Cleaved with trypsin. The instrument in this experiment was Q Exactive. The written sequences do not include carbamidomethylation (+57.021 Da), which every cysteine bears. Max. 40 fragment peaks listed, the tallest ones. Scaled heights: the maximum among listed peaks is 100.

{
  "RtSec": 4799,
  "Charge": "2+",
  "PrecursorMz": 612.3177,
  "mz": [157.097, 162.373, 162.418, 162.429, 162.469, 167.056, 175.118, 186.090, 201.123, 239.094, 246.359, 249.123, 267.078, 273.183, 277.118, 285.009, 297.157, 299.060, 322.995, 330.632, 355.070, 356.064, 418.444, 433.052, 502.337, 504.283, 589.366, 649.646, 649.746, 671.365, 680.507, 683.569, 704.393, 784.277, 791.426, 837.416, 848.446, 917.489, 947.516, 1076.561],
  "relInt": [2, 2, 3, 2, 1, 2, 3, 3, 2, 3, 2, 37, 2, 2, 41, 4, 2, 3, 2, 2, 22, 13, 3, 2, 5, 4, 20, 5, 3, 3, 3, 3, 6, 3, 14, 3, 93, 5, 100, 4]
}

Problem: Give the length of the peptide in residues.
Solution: It has 11 residues.

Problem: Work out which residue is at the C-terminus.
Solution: The residue is arginine (R).

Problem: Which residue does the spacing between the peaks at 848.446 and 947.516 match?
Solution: The two peaks differ by 99.070; this matches valine (V), residue mass 99.068.

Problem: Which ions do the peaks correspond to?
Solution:
mz,ion
175.118,y1
502.337,y4
589.366,y5
704.393,y6
791.426,y7
848.446,y8
947.516,y9
1076.561,y10
277.118,b2
249.123,a2
157.097,internal VG
201.123,internal SL

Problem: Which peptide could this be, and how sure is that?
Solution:
1. FEVGSDSLTIR (prob. 0.99)

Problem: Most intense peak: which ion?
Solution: m/z 947.516 is y9: the last 9 residues (VGSDSLTIR), charge 1+.

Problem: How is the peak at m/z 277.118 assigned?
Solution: For m/z 277.118, the assignment is b2: the first 2 residues (FE), charge 1+.